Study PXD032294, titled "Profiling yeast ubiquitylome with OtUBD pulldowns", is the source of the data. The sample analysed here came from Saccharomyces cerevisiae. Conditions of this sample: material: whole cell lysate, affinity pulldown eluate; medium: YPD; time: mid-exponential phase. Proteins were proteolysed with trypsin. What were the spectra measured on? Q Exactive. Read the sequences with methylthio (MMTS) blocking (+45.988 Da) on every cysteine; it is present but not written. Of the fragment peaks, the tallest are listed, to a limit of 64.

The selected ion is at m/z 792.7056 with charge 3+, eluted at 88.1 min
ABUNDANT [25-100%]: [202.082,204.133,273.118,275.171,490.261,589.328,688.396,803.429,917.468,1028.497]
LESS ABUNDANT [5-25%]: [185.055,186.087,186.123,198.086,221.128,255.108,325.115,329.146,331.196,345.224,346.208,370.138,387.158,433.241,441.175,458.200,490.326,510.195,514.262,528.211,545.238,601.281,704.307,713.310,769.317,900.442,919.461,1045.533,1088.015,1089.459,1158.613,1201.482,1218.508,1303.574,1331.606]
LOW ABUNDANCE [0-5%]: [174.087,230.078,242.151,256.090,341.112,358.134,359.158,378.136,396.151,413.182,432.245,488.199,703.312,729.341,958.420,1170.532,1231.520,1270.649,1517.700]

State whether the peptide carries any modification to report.
No, there is none to report.

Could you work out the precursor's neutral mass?
The neutral mass is 2375.095 Da, from (m/z − 1.00728) × 3.

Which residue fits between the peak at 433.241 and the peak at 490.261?
Measured gap 57.020 versus residue mass 57.021: a match to glycine (G).

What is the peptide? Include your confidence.
SNANASWKDDELQNDVVGSAAGK, probability 0.99

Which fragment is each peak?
{"y6": 490.26, "y7": 589.33, "b2": 202.08, "y10": 917.47, "y8": 688.40, "y9": 803.43, "y3": 275.17, "y11-17": 1028.50, "y2": 204.13, "b3": 273.12, "y5": 433.24, "y11": 1045.53, "b11": 1218.51, "y4": 346.21, "internal-NA": 186.09, "b5": 458.20, "y21^2+": 1088.02, "b11-17": 1201.48, "b4-17": 370.14, "y12": 1158.61, "internal-NDV": 329.15, "b3-18": 255.11, "b6-17": 528.21, "b10": 1089.46, "y11-18^2+": 514.26, "b5-17": 441.18, "b2-17": 185.06, "b7-18": 713.31, "y10-17": 900.44, "b6": 545.24, "y2-18": 186.12, "b4": 387.16, "y15": 1517.70, "a2": 174.09, "internal-LQ": 242.15, "internal-ND": 230.08, "internal-QND": 358.13, "internal-KDDE": 488.20, "b3-17": 256.09, "internal-KDD": 359.16}